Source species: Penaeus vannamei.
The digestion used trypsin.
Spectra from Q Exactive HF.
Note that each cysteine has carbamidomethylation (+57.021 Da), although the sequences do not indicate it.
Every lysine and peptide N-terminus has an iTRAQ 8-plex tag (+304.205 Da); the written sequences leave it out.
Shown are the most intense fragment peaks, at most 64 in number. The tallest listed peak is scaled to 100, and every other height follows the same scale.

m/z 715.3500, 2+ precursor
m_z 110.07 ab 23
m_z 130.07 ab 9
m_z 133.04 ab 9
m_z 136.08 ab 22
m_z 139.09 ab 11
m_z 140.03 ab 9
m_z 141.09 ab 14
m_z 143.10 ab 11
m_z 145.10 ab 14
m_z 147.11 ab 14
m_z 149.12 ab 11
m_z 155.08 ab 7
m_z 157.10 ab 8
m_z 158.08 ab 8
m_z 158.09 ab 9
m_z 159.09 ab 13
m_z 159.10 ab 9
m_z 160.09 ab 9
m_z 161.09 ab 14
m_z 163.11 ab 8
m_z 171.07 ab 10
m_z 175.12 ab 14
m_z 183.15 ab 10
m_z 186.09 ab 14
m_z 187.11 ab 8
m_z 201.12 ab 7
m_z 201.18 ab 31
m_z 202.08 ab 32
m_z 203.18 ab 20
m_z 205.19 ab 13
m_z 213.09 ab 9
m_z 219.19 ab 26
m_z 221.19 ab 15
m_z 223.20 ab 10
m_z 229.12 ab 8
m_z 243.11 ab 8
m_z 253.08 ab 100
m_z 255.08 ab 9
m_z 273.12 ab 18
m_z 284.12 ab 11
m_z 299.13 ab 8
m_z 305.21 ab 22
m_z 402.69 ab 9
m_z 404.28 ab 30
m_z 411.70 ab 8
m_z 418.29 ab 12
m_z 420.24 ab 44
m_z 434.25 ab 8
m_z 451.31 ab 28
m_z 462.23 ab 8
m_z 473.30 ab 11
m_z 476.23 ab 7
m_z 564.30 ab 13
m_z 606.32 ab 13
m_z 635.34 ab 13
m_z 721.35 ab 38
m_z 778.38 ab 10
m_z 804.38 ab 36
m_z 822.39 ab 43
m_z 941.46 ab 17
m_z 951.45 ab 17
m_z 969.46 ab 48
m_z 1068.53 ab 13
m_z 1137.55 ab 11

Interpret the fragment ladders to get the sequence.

Converting the precursor at m/z 715.3500 (2+) to neutral mass gives 1428.685 Da.

b ions read from the N-terminal end; the starting point is a proton (1.007):
b1 420.24: +419.23 = D with the terminal +304.21
b2 606.32: +186.08 = W
b3 721.35: +115.03 = D
b4 822.39: +101.04 = T
b5 969.46: +147.07 = F
b6 1068.53: +99.07 = V
Between the last b ion and the whole peptide (MH+ - H2O): 343.15 = a gap that this step does not resolve

Partial sequence: DWDTFV[343.15 Da].

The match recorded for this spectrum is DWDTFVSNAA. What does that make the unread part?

- SNAA: calculated 343.149, observed 343.15
Its calculated mass is 1428.683 Da, and the precursor gives 1428.685.

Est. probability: 0.99
What each peak is:
ion	m/z
y2 +AA	161.09
b1 +D	420.24
b2 +W	606.32
b3 +D	721.35
b4 +T	822.39
b5 +F	969.46
b6 +V	1068.53
b4-H2O	804.38
b5-H2O	951.45
b7-H2O	1137.55
a5	941.46
SNA internal	273.12
imm W	159.09